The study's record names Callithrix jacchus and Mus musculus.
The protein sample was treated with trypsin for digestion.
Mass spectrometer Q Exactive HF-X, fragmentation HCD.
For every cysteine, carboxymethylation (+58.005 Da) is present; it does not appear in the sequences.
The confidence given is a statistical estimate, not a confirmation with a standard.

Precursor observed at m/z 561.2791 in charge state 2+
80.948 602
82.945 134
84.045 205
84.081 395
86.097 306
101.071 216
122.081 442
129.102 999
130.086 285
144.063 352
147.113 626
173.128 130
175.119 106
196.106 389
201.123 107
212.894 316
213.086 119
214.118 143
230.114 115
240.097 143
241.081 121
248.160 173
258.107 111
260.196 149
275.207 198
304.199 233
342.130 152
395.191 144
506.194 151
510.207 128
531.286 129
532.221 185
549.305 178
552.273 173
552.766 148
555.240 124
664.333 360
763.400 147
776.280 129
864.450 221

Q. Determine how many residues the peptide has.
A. It contains 9 residues.

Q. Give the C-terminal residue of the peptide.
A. Lysine [K].

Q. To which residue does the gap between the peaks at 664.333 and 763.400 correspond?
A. The residue matching the gap of 99.067 is valine (V), residue mass 99.068.

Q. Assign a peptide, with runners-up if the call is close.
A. QETVDCLKK (confident)

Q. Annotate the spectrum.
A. 84.045 immonium E-18 | 84.081 immonium K-17 | 86.097 immonium L/I | 101.071 a1 | 129.102 y1-18 | 130.086 y1-17 | 147.113 y1 | 230.114 a2 | 240.097 b2-18 | 241.081 b2-17 | 258.107 b2 | 275.207 y2 | 342.130 b3-17 | 549.305 y4 | 552.273 prec-18^2 | 552.766 prec-17^2 | 555.240 b5-18 | 664.333 y5 | 763.400 y6 | 864.450 y7

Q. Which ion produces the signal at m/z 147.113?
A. m/z 147.113 = y1; the last residue (K), charge 1+.

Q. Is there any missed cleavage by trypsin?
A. 1 (after K8).